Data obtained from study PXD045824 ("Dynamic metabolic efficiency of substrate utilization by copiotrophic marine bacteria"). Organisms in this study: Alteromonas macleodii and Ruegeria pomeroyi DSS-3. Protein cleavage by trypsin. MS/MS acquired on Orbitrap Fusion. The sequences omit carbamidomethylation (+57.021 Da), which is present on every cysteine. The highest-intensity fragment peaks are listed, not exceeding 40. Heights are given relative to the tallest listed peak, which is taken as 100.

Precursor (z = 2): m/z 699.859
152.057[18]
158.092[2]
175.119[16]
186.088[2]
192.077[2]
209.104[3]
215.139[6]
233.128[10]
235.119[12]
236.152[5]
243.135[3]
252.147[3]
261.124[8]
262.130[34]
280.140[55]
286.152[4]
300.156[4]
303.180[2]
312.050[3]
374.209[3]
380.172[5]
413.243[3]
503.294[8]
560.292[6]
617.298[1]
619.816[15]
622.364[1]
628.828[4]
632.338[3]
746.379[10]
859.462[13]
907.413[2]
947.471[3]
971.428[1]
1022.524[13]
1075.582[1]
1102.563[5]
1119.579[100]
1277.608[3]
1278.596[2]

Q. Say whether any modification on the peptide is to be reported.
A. No, nothing to report.

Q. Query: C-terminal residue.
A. R, arginine.

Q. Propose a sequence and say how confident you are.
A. AAHPYLNETVQR
Match confidence: secure

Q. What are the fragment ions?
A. y1 = 175.119; y2 = 303.180; y4 = 503.294; y5 = 632.338; y6 = 746.379; y7 = 859.462; y8 = 1022.524; y9 = 1119.579; y9²⁺ = 560.292; y10²⁺ = 628.828; b3 = 280.140; y1-NH3 = 158.092; y2-NH3 = 286.152; y9-NH3 = 1102.563; y10-H2O²⁺ = 619.816; b3-H2O = 262.130; a3 = 252.147; AH internal = 209.104; PY-CO internal = 233.128; HP internal = 235.119; PY internal = 261.124; PYL internal = 374.209